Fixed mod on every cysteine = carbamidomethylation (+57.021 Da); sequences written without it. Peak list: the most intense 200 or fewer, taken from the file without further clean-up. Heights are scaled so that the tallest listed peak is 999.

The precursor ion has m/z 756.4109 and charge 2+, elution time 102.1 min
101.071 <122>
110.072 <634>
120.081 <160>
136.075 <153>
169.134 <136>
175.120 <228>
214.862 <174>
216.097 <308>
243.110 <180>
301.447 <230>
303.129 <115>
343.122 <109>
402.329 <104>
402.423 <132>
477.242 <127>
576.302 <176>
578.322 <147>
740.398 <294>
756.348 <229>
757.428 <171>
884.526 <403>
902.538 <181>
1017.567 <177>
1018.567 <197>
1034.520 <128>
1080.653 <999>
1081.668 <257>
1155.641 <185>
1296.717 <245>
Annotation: y1 at 175.120 | y9 at 884.526 | y11 at 1080.653 | y13 at 1296.717 | b2 at 216.097 | b3 at 303.129 | immonium Q at 101.071
Peptide call: SQSEPVAQVLGAVAR [90%]
Elemental formula: C64H110N20O22; Precursor mass error: -2.1 ppm; Cleavages seen: 5 of 14; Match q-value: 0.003; Protein: KN motif and ankyrin repeat domains 3 (KANK3, A0A8D0UDB7); Protein positions: 620-634; Measured neutral mass: 1510.807 Da

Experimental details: The specimen is from Sus scrofa domesticus. The proteins had been digested by trypsin. Which instrument and fragmentation? Q Exactive HF and HCD.